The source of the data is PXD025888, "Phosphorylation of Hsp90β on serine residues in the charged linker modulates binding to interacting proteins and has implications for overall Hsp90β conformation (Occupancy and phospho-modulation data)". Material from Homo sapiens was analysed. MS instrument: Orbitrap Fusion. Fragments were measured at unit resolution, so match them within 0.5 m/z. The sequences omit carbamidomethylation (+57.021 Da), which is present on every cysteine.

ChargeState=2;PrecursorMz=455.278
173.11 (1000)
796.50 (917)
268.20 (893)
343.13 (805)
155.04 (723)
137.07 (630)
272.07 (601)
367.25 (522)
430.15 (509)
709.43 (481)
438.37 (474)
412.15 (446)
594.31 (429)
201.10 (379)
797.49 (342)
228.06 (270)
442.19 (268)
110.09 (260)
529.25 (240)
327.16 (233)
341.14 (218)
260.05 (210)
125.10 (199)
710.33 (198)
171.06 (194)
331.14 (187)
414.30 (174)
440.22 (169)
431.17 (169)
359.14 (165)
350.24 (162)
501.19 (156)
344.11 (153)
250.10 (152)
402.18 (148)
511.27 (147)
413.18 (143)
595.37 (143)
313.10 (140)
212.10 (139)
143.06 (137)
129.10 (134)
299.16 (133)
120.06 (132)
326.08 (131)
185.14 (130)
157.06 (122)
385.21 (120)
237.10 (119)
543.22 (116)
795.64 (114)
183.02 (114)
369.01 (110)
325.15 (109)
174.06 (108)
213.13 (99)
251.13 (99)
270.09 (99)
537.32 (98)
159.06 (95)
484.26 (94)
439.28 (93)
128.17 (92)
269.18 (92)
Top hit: LSDGVAVLK[Label:13C(6)15N(2)] (prob. 0.99)
Matched intensity: 47%
Species: Homo sapiens
Peaks accounted for:
155.04  y1
268.20  y2
367.25  y3
438.37  y4
537.32  y5
594.31  y6
709.43  y7
796.50  y8
201.10  b2
543.22  b6
137.07  y1-H2O
350.24  y3-NH3
183.02  b2-H2O
173.11  a2
439.28  y4 13C
595.37  y6 13C
710.33  y7 13C
797.49  y8 13C